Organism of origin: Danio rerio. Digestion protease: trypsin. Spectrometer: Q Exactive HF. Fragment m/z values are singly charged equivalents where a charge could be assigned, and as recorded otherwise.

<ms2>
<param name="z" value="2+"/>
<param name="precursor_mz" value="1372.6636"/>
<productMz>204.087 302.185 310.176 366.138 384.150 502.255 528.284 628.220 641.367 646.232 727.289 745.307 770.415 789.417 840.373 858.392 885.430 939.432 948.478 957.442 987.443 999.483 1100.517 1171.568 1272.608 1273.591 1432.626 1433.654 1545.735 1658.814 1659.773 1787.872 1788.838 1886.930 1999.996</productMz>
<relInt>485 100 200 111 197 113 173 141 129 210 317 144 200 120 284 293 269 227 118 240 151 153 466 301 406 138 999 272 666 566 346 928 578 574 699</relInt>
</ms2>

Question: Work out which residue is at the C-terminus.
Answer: K = lysine.

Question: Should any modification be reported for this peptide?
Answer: Yes. Present: carbamidomethylation on C14.

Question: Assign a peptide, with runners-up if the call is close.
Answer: GAGTDEDVLVEILC[+57.0215]TATNDEIAFYK, strong, 90%

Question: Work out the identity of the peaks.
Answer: y2 at 310.18; b5-H2O at 384.15; y4 at 528.28; b7-H2O at 628.22; y5 at 641.37; b7 at 646.23; b8-H2O at 727.29; b8 at 745.31; y6 at 770.42; b9-H2O at 840.37; b9 at 858.39; y7 at 885.43; b10-H2O at 939.43; b10 at 957.44; y8 at 999.48; y9 at 1100.52; y10 at 1171.57; y11 at 1272.61; y12 at 1432.63; y13 at 1545.74; y14 at 1658.81; y15 at 1787.87; y16 at 1886.93; y17 at 2000.00